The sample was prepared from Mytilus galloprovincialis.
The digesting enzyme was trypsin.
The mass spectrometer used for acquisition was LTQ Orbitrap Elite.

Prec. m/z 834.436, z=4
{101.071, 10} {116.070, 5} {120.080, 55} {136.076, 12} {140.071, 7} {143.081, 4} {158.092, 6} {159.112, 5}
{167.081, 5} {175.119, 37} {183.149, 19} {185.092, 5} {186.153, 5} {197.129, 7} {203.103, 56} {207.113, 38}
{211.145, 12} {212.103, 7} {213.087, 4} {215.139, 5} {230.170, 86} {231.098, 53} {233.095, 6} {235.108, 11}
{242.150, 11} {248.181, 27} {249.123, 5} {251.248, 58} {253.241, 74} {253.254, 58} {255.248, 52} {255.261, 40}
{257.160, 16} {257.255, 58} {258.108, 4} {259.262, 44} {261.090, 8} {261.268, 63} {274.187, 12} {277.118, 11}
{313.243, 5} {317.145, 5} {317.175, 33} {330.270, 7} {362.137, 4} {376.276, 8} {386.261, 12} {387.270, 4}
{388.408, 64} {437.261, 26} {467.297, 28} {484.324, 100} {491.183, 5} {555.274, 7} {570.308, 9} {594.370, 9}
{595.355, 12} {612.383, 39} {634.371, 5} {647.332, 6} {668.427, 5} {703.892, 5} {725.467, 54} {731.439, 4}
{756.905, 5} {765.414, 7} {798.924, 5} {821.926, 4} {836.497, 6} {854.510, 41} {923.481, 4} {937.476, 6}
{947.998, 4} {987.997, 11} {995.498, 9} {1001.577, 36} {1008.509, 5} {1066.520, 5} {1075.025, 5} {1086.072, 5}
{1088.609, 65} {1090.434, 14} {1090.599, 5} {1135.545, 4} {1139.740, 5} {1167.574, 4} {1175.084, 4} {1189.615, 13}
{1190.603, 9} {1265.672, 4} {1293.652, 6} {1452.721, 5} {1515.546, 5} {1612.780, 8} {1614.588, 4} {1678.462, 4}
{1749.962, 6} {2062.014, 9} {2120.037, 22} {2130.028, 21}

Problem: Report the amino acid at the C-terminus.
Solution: R, arginine.

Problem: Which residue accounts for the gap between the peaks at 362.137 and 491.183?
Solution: The observed gap, 129.046, agrees with the residue mass of glutamate (E), 129.043.

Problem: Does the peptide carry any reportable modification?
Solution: Yes, the peptide has a TMT 6/10/11-plex tag on K6 and a TMT 6/10/11-plex tag on K10.

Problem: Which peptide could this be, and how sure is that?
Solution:
* TEMEFK[TMT6plex]GNMK[TMT6plex]SMTSSVSFELQPIVR, 99%

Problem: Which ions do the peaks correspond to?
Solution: 101.07 Q immonium, 120.08 F immonium, 158.09 y1-NH3+, 175.12 y1+, 203.10 a2+, 213.09 b2-H2O+, 230.17 whole tag, 231.10 b2+, 257.16 y2-NH3+, 274.19 y2+, 362.14 b3+, 387.27 y3+, 467.30 y4-NH3+, 484.32 y4+, 491.18 b4+, 595.36 y5-NH3+, 612.38 y5+, 725.47 y6+, 765.41 internal-MEFK[TMT6plex], 836.50 y7-H2O+, 854.51 y7+, 995.50 b6+, 1001.58 y8+, 1088.61 y9+, 1167.57 b17++, 2130.03 b15-H2O+